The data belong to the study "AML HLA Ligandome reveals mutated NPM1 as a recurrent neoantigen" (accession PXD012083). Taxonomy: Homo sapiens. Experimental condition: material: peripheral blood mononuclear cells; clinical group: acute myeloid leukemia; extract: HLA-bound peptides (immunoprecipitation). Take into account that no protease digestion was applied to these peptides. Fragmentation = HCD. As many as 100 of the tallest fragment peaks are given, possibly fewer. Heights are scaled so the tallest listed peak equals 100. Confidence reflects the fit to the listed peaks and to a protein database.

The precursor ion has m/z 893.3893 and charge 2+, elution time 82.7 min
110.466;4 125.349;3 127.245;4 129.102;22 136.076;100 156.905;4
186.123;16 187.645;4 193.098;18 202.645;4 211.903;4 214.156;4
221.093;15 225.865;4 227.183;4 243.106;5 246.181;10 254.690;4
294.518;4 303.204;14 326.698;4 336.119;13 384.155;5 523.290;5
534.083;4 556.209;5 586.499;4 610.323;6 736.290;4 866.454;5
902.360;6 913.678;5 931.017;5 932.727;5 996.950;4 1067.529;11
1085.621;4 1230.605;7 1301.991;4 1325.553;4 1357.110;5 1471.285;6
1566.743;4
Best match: YGYGDYSNQQSGYGKV [very high, 99%]
Mods: none | Elemental formula: C79H108N20O28 | Monoisotopic mass: 1784.7642 Da | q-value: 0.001 | Source protein: Heterogeneous nuclear ribonucleoprotein D0 (HNRNPD, Q14103) | Protein positions: 327-342
Matched peaks: Y immonium 136.076, internal GK 186.123, a2 193.098, b2 221.093, y2 246.181, y3 303.204, internal YGD 336.119, b3 384.155, y5 523.290, b5 556.209, y6 610.323, y8 866.454, y10 1067.529